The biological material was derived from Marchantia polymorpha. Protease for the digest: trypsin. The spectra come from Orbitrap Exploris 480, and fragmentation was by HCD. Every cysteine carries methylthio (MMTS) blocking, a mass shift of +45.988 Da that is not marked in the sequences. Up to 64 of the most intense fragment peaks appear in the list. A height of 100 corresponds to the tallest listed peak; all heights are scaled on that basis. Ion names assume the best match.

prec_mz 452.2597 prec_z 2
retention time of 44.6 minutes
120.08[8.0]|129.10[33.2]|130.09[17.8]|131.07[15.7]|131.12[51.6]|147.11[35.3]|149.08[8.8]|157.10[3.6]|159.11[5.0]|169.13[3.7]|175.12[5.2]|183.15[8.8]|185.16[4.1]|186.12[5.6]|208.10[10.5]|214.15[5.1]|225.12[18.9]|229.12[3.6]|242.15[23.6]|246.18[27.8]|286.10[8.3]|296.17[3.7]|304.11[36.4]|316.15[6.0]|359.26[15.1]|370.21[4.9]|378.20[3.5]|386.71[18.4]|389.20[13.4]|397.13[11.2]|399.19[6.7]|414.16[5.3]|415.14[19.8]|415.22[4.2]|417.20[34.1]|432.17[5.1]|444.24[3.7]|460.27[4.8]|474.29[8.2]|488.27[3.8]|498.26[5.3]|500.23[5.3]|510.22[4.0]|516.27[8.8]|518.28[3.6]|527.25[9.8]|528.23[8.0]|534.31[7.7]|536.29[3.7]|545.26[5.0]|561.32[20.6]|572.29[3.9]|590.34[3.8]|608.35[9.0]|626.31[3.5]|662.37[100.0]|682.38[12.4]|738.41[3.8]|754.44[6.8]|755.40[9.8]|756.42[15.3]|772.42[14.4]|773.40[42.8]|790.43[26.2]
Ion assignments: y1 at 147.11, y2 at 246.18, y3 at 359.26, y4 at 474.29, y5 at 561.32, y6 at 662.37, y7 at 790.43, b2 at 242.15, b5 at 545.26, y1-H2O at 129.10, y1-NH3 at 130.09, y7-H2O at 772.42, y7-NH3 at 773.40, y7-H2O 2+ at 386.71, b2-NH3 at 225.12, b5-H2O at 527.25, b5-NH3 at 528.23, a2 at 214.15, internal-DL at 229.12, internal-TSD-H2O at 286.10, internal-TSD at 304.11, internal-SDL at 316.15, internal-SDLV at 415.22, internal-TSDL at 417.20, internal-QTSD at 432.17
Match: IQTSDLVK
Reliability: confident, 99%
Calculated mass: 902.5073 Da
Matched intensity: 62%
Cleavages seen: 7 of 7
From protein: 4a-hydroxytetrahydrobiopterin dehydratase (AXG93_2415s1570, A0A176VWP9)
Residues: 222-229
Taxon: Marchantia polymorpha
Neutral mass: 902.505 Da
Order not shown by the fragments: none